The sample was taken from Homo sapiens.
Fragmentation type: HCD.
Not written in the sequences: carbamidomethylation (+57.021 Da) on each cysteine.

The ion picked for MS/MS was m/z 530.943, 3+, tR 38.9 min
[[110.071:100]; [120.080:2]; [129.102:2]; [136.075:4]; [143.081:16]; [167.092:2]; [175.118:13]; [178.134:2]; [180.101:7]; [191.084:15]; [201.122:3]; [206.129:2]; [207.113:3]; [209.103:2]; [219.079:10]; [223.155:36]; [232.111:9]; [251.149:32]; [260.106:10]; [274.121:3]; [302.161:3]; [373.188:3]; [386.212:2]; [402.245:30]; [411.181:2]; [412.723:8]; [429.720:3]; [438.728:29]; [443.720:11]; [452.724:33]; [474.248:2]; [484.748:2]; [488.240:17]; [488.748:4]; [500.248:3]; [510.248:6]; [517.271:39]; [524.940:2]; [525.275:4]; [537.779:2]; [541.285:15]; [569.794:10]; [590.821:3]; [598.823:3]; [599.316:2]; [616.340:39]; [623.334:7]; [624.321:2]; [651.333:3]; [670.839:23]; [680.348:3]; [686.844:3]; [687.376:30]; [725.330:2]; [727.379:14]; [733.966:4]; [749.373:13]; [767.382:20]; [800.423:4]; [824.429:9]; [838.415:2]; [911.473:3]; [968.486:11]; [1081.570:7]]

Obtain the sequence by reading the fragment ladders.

The precursor m/z of 530.943 at charge 3+ translates to a neutral mass of 1589.807 Da.

y ions read from the C-terminal end; the starting point is water plus a proton (19.018):
y1 175.118: +156.100 = R
y? 402.245: +227.127 = tentatively A + R, or L/I + N, or Q + V, order unknown
y? 517.271: +115.026 = tentatively D
y? 616.340: +99.069 = V
y? 687.376: +71.036 = A
y? 824.429: +137.053 = H
y? 911.473: +87.044 = S
y? 968.486: +57.013 = G
y? 1081.570: +113.084 = L/I
Difference between MH+ and the last y ion: 509.24 = residues not identified by this step

b ladder, read from the N-terminal end, beginning with a proton (1.007):
b2 251.149: +250.142 = tentatively H + L/I, order unknown
b3 411.181: +160.032 = C(+57.02)
b4 510.248: +99.067 = V
b5 623.334: +113.086 = L/I
b6 680.348: +57.014 = G
b7 767.382: +87.034 = S

Combined: [250.142 Da]CVLGSHAV[115.026 Da][227.127 Da]R. These steps give only the mass of each gap. L stands for leucine or isoleucine, which have the same mass.

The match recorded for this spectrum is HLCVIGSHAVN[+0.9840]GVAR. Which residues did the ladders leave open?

- HL: calculated 250.143, observed 250.142
- N[+0.9840]: calculated 115.027, observed 115.026
- GVA: calculated 227.127, observed 227.127
The whole peptide comes to 1589.810 Da, against 1589.807 measured.

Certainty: 0.99
Annotation:
ion	m/z
Imm-H	110.07
y6+	616.34
y5+	517.27
a2+	223.16
b8++	452.72
b2+	251.15
y7+	687.38
y4+	402.25
y13++	670.84
b7+	767.38
b9++	488.24
y11++	541.29
y14++	727.38
y1+	175.12
b7-H2O+	749.37
y10+	968.49
b8-H2O++	443.72
int CV	260.11
int CV-CO	232.11
y8+	824.43
y8++	412.72
y11+	1081.57
b5+	623.33
b4+	510.25
parent-NH3+++	525.28
y5-NH3+	500.25
int LC	274.12
y12++	590.82
int LCV	373.19
b6+	680.35
y9+	911.47
int HA	209.10
parent-H2O+++	524.94
y10++	484.75
b3+	411.18
y6-NH3+	599.32
b10++	537.78